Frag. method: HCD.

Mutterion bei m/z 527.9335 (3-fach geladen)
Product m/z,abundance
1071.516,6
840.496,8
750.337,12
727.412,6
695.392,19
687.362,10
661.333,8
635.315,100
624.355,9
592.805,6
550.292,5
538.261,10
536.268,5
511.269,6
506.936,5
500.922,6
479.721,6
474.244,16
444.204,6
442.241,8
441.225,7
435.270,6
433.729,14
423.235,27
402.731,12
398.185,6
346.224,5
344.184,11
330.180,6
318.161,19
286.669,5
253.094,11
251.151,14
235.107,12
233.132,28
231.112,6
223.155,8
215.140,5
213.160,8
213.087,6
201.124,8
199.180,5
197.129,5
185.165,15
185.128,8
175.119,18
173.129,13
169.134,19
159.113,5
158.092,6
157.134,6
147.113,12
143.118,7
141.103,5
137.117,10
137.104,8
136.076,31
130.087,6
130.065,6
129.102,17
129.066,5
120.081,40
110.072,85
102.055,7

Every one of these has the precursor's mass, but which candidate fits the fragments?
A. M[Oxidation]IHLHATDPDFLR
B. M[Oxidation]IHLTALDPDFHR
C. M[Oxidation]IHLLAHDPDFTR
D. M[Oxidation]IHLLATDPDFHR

Option C: M[Oxidation]IHLLAHDPDFTR. The number of matched b and y ions is 9 for A, 7 for B, 17 for C and 11 for D.

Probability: 0.99
Annotation: 110.072 immonium H, 120.081 immonium F, 157.134 int LA-28, 158.092 y1-17, 175.119 y1, 185.128 int LA, 197.129 b2-64, 213.087 int DP, 223.155 int IH-28, 233.132 a2, 251.151 int IH, 253.094 int HD, 318.161 y5(2+), 398.185 b3, 423.235 y3, 435.270 int HLLA, 441.225 y11(3+), 444.204 y7(2+), 474.244 b8(2+), 479.721 y8(2+), 511.269 b4, 536.268 y9(2+), 538.261 y4, 592.805 y10(2+), 624.355 b5, 635.315 y5, 661.333 y11(2+), 695.392 b6, 750.337 y6, 1071.516 y9